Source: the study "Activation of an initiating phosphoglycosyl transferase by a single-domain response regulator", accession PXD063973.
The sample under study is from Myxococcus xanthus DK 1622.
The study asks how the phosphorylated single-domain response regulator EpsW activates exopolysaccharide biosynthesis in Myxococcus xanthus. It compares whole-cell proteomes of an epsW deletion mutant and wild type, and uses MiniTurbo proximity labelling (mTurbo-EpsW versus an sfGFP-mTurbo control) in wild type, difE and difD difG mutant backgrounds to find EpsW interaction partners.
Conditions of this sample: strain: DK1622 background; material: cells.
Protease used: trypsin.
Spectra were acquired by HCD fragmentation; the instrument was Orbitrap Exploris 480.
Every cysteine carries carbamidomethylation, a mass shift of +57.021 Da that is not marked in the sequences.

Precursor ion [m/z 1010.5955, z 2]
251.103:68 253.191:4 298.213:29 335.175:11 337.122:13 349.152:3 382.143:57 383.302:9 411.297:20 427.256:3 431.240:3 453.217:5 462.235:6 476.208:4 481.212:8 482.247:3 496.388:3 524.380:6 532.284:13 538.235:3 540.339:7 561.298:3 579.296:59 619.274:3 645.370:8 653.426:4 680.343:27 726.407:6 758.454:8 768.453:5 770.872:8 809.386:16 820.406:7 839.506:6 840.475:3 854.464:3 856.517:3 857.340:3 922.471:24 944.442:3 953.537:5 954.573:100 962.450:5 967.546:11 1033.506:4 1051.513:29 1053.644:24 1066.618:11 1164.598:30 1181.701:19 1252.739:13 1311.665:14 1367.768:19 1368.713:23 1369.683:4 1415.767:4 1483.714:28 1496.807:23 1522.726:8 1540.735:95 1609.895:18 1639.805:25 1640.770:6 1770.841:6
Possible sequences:
* LALILEDAQVPVLLTQQR 0.99
PTMs: none; Chemical formula: C91H158N24O27; Monoisotopic mass: 2019.1728 Da; Mass error: +1.8 ppm; Observed mass: 2019.176 Da
Fragment ions:
298.213 → b(3)
383.302 → a(4)
411.297 → b(4)
431.240 → y(3)
496.388 → a(5)
524.380 → b(5)
532.284 → y(4)
645.370 → y(5)
653.426 → b(6)
758.454 → y(6)
768.453 → b(7)
839.506 → y(7)-H2O
954.573 → y(8)
967.546 → b(9)
1053.644 → y(9)
1066.618 → b(10)
1181.701 → y(10)
1252.739 → y(11)
1367.768 → y(12)
1496.807 → y(13)
1609.895 → y(14)
Another precursor seems to contribute: SYMVGNGFLELETPFMGK, charge 2, m/z 1010.48; its peaks: b(2) 251.103, y(3) 335.175, b(3) 382.143, b(4) 481.212, y(4) 482.247, b(5) 538.235, y(5) 579.296, y(6) 680.343, y(7) 809.386, y(8) 922.471, y(9) 1051.513, y(10) 1164.598, y(11) 1311.665